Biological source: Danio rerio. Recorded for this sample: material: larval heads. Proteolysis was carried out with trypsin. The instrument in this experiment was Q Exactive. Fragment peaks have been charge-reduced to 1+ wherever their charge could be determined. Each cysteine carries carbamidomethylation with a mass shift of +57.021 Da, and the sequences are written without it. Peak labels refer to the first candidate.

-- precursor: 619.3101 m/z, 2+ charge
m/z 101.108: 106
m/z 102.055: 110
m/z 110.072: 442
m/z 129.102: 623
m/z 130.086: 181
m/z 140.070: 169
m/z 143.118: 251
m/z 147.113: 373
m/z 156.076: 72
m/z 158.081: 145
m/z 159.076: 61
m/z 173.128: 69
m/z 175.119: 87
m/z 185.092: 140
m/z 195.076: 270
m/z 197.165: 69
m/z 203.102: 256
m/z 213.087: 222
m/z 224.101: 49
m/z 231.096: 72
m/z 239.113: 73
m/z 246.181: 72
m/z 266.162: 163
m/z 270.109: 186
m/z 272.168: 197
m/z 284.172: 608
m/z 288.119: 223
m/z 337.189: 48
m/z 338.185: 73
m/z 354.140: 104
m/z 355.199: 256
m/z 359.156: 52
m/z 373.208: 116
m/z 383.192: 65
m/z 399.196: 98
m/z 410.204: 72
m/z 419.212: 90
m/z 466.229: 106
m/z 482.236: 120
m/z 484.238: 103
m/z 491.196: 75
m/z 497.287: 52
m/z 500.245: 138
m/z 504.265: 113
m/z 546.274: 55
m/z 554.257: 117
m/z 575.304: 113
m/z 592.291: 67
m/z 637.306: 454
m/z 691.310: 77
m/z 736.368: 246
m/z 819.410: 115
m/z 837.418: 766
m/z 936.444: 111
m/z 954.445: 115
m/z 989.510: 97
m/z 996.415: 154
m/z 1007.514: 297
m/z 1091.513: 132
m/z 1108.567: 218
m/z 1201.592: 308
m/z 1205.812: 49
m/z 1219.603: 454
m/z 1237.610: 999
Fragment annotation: 147.113 is y1 +K | 284.172 is y2 +H | 399.196 is y3 +D | 500.245 is y4 +T | 637.306 is y5 +H | 736.368 is y6 +V | 837.418 is y7 +T | 419.212 is y7++ | 1007.514 is y9 +GI | 504.265 is y9++ | 1108.567 is y10 +T | 231.096 is b2 +ET | 288.119 is b3 +G | 954.445 is b9 | 1091.513 is b10 +H | 129.102 is y1-H2O | 130.086 is y1-NH3 | 266.162 is y2-H2O | 482.236 is y4-H2O | 819.410 is y7-H2O | 410.204 is y7-H2O++ | 989.510 is y9-H2O | 546.274 is y10-NH3++ | 213.087 is b2-H2O | 270.109 is b3-H2O | 383.192 is b4-H2O | 484.238 is b5-H2O | 936.444 is b9-H2O | 102.055 is a1 | 203.102 is a2 | 1237.610 is precursor | 159.076 is int TG | 239.113 is int HT | 354.140 is int HTD | 373.208 is int TGIT | 491.196 is int HTDH | 101.108 is K immonium | 110.072 is H immonium
Best candidate: ETGITVHTDHK
Chance of being right: 99%
Chemical formula: C52H84N16O19 | Theoretical neutral mass: 1236.6099 Da | Precursor error: -3.4 ppm | Explained intensity: 70% | Measured neutral mass: 1236.606 Da | Stretches of unproven order: none